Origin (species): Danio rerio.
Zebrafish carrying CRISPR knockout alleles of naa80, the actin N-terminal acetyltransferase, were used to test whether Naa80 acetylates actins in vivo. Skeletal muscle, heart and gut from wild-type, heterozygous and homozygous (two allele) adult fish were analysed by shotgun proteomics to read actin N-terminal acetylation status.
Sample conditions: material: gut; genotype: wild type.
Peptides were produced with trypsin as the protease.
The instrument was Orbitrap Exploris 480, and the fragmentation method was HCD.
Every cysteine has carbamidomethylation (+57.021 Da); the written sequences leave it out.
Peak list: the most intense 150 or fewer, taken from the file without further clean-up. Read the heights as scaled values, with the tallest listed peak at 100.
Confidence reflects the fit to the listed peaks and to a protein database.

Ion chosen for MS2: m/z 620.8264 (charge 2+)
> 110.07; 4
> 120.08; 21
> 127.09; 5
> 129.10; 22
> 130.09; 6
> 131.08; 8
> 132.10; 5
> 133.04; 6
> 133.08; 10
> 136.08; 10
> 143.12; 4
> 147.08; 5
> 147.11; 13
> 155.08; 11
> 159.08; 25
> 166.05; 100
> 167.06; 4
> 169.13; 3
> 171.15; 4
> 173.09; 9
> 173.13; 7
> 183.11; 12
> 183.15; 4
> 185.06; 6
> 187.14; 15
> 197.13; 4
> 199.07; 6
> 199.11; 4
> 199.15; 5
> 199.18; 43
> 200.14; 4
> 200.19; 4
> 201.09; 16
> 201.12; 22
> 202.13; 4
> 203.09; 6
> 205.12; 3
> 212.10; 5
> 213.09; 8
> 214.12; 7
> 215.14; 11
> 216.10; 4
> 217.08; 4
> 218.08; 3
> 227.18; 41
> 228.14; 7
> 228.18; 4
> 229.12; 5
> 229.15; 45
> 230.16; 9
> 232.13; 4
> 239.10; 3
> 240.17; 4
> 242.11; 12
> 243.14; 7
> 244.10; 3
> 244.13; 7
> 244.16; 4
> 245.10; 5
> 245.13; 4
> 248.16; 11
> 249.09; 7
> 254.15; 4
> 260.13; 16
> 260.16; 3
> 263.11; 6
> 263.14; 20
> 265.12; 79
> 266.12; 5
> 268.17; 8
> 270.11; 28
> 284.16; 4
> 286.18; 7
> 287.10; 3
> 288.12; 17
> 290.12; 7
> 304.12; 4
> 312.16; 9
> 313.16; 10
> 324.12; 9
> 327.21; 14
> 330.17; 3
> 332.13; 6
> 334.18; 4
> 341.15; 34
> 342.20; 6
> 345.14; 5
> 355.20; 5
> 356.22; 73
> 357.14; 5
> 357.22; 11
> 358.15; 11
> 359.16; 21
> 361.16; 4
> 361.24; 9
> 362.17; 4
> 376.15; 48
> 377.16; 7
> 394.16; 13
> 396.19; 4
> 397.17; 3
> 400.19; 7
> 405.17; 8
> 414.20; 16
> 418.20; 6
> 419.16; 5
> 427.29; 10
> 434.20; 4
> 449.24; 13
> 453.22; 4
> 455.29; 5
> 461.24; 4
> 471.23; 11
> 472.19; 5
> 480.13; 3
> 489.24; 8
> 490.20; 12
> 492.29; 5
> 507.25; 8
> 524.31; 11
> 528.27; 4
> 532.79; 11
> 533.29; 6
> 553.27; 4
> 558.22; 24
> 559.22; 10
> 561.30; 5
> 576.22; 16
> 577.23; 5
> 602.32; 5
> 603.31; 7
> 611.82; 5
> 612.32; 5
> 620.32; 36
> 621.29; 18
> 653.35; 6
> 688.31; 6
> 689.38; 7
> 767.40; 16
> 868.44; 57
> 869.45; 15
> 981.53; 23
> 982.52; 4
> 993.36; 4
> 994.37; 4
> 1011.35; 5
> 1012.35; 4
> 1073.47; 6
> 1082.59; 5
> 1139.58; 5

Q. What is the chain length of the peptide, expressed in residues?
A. Its length is 11 residues.

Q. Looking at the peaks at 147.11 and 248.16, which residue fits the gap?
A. The spacing of 101.05 matches threonine (T), whose residue mass is 101.05.

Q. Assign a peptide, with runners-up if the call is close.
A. TGTLTNEYLTK, 99%

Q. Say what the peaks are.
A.
m/z 129.10: y1-H2O
m/z 130.09: y1-NH3
m/z 131.08: a2
m/z 136.08: Y immonium
m/z 147.11: y1
m/z 159.08: b2
m/z 232.13: a3
m/z 242.11: b3-H2O
m/z 248.16: y2
m/z 260.13: b3
m/z 355.20: b4-H2O
m/z 361.24: y3
m/z 524.31: y4
m/z 532.79: y9-H2O++
m/z 533.29: y9-H2O++ iso1
m/z 561.30: y10-H2O++
m/z 611.82: p-H2O++
m/z 612.32: p-H2O++ iso1
m/z 653.35: y5
m/z 767.40: y6
m/z 868.44: y7
m/z 869.45: y7 iso1
m/z 981.53: y8
m/z 982.52: y8 iso1
m/z 1082.59: y9

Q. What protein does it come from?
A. E1 ubiquitin-activating enzyme (uba1, A0A8M2B975), residues 148 to 158.

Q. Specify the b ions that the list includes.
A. b2 and b3.